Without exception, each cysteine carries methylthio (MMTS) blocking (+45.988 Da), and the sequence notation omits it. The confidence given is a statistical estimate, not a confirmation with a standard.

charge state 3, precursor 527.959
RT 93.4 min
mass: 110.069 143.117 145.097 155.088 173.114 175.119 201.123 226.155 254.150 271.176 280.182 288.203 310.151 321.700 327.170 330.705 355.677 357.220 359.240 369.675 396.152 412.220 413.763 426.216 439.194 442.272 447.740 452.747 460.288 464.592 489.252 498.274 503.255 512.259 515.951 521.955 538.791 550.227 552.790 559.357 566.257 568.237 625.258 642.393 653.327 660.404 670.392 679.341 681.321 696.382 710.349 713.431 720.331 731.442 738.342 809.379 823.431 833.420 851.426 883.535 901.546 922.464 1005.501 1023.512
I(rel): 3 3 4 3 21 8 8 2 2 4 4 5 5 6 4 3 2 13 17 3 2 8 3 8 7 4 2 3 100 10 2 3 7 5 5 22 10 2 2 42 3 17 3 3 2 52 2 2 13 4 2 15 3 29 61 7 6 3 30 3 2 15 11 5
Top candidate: ATHEEIGLATVTALR (99%)
Formula: C68H116N20O23
Intensity explained: 84%
Cleavages seen: 12 of 14
Protein: Fructose-bisphosphate aldolase (HPBE_LOCUS19354, A0A3P8F538)
Position in protein: 222-236
Protein's organism: Heligmosomoides polygyrus
Precursor neutral mass: 1580.855 Da
Annotation:
ion	m/z
y1	175.12
y2	288.20
y3	359.24
y4	460.29
y5	559.36
y5++	280.18
y6	660.40
y6++	330.71
y7	731.44
y9	901.55
b3	310.15
b4	439.19
b5	568.24
b6	681.32
b7	738.34
b7++	369.68
b8	851.43
b8++	426.22
b9	922.46
b10	1023.51
b10++	512.26
y2-NH3	271.18
y4-H2O	442.27
y6-H2O	642.39
y6-H2O++	321.70
y7-H2O	713.43
y7-H2O++	357.22
y8-H2O++	413.76
y9-H2O	883.54
y13-H2O++	696.38
b5-H2O	550.23
b7-H2O	720.33
b8-H2O	833.42
b10-H2O	1005.50
b10-H2O++	503.26
b11-H2O++	552.79
a2	145.10
a6	653.33
a7	710.35
a8	823.43
parent-H2O+++	521.96
int(TV)	201.12
int(HEE)	396.15

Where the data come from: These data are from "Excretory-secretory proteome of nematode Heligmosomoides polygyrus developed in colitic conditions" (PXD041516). Derived from Heligmosomoides polygyrus bakeri. Experimental condition: material: excretory-secretory products; time: L4 stage (6 days post infection). Digestion enzyme: trypsin. For these measurements the instrument was LTQ Orbitrap Elite.